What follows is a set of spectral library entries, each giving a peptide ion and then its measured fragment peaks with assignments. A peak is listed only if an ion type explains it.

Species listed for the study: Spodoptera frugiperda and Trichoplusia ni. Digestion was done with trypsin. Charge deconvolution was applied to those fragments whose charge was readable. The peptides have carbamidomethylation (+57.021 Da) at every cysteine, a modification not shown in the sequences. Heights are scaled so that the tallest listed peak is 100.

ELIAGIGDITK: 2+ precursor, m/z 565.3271
129.066; 6 <AG internal>
129.102; 10 <y1-H2O>
130.086; 4 <y1-NH3>
143.118; 6 <GI-CO internal>
147.113; 11 <y1>
157.134; 9 <IA-CO internal>
171.113; 7 <GI internal>
185.129; 8 <IA internal>
199.181; 5 <LI-CO internal>
215.139; 100 <a2>
225.123; 15 <b2-H2O>
227.176; 3 <LI internal>
230.150; 6 <y2-H2O>
242.150; 9 <IAG internal>
243.134; 57 <b2>
248.161; 26 <y2>
286.140; 10 <IGD internal>
338.207; 18 <b3-H2O>
343.161; 14 <GIGD internal>
356.218; 5 <b3>
361.244; 16 <y3>
387.188; 6 <GDIT internal>
409.244; 5 <b4-H2O>
466.267; 4 <b5-H2O>
476.271; 6 <y4>
533.293; 29 <y5>
646.377; 10 <y6>
703.398; 47 <y7>
756.427; 3 <y8-H2O>
774.435; 57 <y8>
887.519; 16 <y9>
Chance of being right: 0.99

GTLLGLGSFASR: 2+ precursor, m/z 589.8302
120.081; 18 <imm F>
131.081; 3 <a2>
141.066; 5 <b2-H2O>
143.118; 4 <LG-CO internal>
158.092; 5 <y1-NH3>
159.077; 6 <b2>
171.113; 4 <LG internal>
175.119; 21 <y1>
187.144; 14 <TL-CO internal>
197.128; 4 <TL-H2O internal>
199.181; 22 <LL-CO internal>
207.113; 3 <SF-CO internal>
215.139; 7 <TL internal>
227.175; 10 <LL internal>
228.134; 3 <GLG internal>
235.107; 3 <SF internal>
245.125; 4 <y2-NH3>
254.150; 64 <b3-H2O>
272.160; 12 <b3>
284.197; 3 <LLG internal>
316.162; 3 <y3-NH3>
333.189; 3 <y3>
424.255; 5 <b5-H2O>
480.258; 5 <y4>
567.289; 9 <y5>
624.311; 50 <y6>
737.394; 19 <y7>
776.407; 3 <y8-H2O>
777.394; 6 <y8-NH3>
794.415; 100 <y8>
907.499; 29 <y9>
Chance of being right: 0.99

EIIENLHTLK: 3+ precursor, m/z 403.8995
110.072; 64 <imm H>
129.102; 64 <y1-H2O>
130.086; 50 <y1-NH3>
147.113; 80 <y1>
215.139; 100 <a2>
243.134; 24 <b2>
260.197; 19 <y2>
352.199; 11 <LHT internal>
361.245; 30 <y3>
480.295; 14 <y4-H2O>
498.304; 33 <y4>
611.387; 24 <y5>
725.430; 36 <y6>
836.462; 76 <y7-H2O>
854.472; 48 <y7>
Chance of being right: 0.99

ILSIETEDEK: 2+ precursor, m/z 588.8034
129.102; 22 <y1-H2O>
130.086; 10 <y1-NH3>
147.113; 17 <y1>
199.180; 100 <a2>
227.175; 30 <b2>
258.145; 20 <y2-H2O>
276.155; 24 <y2>
296.196; 14 <b3-H2O>
314.207; 7 <b3>
330.164; 7 <SIE internal>
346.124; 7 <TED internal>
391.182; 19 <y3>
475.166; 9 <ETED internal>
502.215; 5 <y4-H2O>
520.224; 9 <y4>
621.272; 26 <y5>
732.302; 11 <y6-H2O>
750.313; 24 <y6>
863.397; 11 <y7>
932.418; 6 <y8-H2O>
950.429; 54 <y8>
1063.512; 11 <y9>
Chance of being right: 0.99

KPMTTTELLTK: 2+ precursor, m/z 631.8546
129.102; 100 <y1-H2O>
130.086; 34 <y1-NH3>
147.113; 58 <y1>
201.106; 27 <PM-CO internal>
209.128; 9 <b2-NH3>
215.139; 8 <LT internal>
226.155; 18 <b2>
229.101; 18 <PM internal>
230.150; 14 <y2-H2O>
248.161; 50 <y2>
330.148; 10 <PMT internal>
339.183; 14 <b3-H2O>
361.244; 21 <y3>
445.230; 7 <TTEL internal>
474.327; 17 <y4>
661.286; 11 <PMTTTE internal>
704.421; 8 <y6>
789.383; 28 <b7>
805.466; 13 <y7>
902.466; 29 <b8>
906.514; 39 <y8>
1015.551; 15 <b9>
1037.556; 31 <y9>
1116.601; 16 <b10>
1134.615; 59 <y10>
Chance of being right: 0.99

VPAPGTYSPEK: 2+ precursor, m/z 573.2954
129.102; 60 <y1-H2O>
130.086; 32 <y1-NH3>
136.076; 44 <imm Y>
147.113; 51 <y1>
169.133; 23 <a2>
197.128; 36 <b2>
226.118; 9 <APG internal>
258.144; 15 <y2-H2O>
276.155; 12 <y2>
373.208; 25 <y3>
460.238; 10 <y4>
781.370; 20 <y7>
860.415; 22 <y8-H2O>
878.424; 100 <y8>
949.463; 15 <y9>
Chance of being right: 0.99